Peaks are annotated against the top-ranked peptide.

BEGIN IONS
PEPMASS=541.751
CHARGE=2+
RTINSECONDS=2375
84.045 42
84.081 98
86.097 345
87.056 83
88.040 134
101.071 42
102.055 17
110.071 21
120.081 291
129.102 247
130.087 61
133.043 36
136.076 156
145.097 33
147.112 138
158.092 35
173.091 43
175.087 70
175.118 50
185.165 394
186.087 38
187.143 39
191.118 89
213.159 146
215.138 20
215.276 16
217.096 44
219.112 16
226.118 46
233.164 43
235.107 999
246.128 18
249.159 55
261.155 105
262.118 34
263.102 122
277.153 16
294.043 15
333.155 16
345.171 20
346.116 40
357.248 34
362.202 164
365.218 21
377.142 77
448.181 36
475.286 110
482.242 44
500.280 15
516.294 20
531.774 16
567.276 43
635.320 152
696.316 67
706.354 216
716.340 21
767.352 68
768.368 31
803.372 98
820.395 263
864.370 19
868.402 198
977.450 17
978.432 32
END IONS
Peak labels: 147.112 = y(1), 261.155 = y(2), 362.202 = y(3), 475.286 = y(4), 635.320 = y(5), 706.354 = y(6), 820.395 = y(7), 263.102 = b(2), 377.142 = b(3), 448.181 = b(4), 129.102 = y(1)-H2O, 130.087 = y(1)-NH3, 803.372 = y(7)-NH3, 88.040 = a(1), 235.107 = a(2), 158.092 = int. NA-CO, 186.087 = int. NA, 187.143 = int. LT-CO, 215.138 = int. LT, 262.118 = int. FN, 333.155 = int. FNA, 346.116 = int. NAC(+57.02), 84.081 = imm(K-NH3), 86.097 = imm(L/I), 87.056 = imm(N), 120.081 = imm(F), 133.043 = imm(C(cam))
First choice: DFNAC(+57.02)LTNK
Reliability: 99%
Mods: carbamidomethylation on C5; Molecular formula: C45H71N13O16S; Intensity explained: 66%; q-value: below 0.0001; From protein: Cytoplasmic aconitate hydratase (A0A7M7TAC9); Residues: 391-399; Species: Nasonia vitripennis; Order not shown by the fragments: D1-F2

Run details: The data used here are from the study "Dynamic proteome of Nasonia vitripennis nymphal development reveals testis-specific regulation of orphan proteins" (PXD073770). The sample was sourced from Nasonia vitripennis. Tissues crushed in liquid nitrogen, lysed in PBS with 0.1% SDS and protease inhibitors; 15 µg short-run SDS-PAGE, single band in-gel reduced, alkylated, trypsin-digested; label-free nanoLC-MS/MS on Q Exactive HF. Protease for the digest: trypsin. The instrument in this experiment was Q Exactive HF.